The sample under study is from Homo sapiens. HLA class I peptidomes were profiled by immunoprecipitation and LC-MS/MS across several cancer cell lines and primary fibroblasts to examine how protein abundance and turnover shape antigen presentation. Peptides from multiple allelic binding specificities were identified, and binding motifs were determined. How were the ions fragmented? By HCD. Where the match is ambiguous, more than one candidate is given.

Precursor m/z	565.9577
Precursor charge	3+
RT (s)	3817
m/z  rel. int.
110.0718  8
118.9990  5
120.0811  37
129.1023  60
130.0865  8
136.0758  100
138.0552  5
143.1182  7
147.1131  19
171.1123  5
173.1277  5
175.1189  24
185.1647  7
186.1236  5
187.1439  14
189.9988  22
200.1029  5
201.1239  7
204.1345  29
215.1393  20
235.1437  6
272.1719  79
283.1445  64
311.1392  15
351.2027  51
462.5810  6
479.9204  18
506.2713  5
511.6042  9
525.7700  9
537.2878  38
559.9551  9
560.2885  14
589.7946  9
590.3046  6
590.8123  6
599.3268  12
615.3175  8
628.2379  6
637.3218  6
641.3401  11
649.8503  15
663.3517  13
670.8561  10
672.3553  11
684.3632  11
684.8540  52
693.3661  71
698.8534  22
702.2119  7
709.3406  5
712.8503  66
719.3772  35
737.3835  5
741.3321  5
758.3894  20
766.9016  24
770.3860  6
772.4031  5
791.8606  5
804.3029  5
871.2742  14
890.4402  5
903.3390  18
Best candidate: YFSTSVSRPGRGEPR - firm
Mods: none
Formula: C73H114N24O23
Monoisotopic mass: 1694.8489 Da
Precursor mass error: +1.4 ppm
Explained intensity: 54%
Cleavages seen: 7 of 14
Observed mass: 1694.851 Da
Peak assignments:
175.1189 y_1
272.1719 y_2
506.2713 y_9^2+
599.3268 y_11^2+
649.8503 y_12^2+
693.3661 y_13^2+
462.5810 y_13^3+
766.9016 y_14^2+
511.6042 y_14^3+
311.1392 b_2
712.8503 b_13^2+
590.8123 y_11-17^2+
641.3401 y_12-17^2+
684.3632 y_13-18^2+
684.8540 y_13-17^2+
758.3894 y_14-17^2+
283.1445 a_2
559.9551 p-18^3+
120.0811 imm(F)
136.0758 imm(Y)
560.2885 p-18^3+ isotope